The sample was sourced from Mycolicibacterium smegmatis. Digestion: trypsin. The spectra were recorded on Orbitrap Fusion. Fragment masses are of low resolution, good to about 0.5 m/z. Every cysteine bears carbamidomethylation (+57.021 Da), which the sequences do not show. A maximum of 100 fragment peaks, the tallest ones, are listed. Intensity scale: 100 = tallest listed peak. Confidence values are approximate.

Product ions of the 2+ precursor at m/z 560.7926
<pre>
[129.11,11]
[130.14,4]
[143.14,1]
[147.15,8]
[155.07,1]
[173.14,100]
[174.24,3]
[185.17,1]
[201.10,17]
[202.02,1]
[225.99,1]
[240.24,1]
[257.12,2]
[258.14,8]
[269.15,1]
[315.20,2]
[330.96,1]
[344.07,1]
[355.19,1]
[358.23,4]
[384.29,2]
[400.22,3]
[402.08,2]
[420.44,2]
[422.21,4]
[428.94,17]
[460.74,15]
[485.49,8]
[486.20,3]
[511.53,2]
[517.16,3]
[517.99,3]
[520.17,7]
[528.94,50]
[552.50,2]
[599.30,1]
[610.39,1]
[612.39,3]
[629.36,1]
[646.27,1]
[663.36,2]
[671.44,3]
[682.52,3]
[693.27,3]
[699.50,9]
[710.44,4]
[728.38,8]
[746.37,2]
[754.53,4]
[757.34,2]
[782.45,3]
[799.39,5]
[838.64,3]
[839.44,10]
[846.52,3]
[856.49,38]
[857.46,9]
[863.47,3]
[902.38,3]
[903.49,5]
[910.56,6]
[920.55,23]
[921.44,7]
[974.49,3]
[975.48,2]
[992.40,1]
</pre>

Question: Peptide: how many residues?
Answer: 10 residues.

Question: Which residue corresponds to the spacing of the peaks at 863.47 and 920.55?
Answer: Between the peaks lies a gap of 57.08, matching glycine (G), for which the residue mass is 57.02.

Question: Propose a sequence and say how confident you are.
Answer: SLGGIRDM(+15.99)QK
ID confidence: 99%

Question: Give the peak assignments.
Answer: 129.11 y1-H2O, 147.15 y1, 173.14 a2, 201.10 b2, 257.12 y2-H2O, 422.21 y3, 460.74 y8^2+, 520.17 y4-NH3, 671.44 a7, 682.52 b7-NH3, 693.27 y5, 699.50 b7, 863.47 y7, 902.38 y8-H2O, 903.49 y8-NH3, 920.55 y8, 921.44 y8 iso1, 974.49 b9, 975.48 b9 iso1

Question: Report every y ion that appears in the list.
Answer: y1, y3, y5, y7 and y8.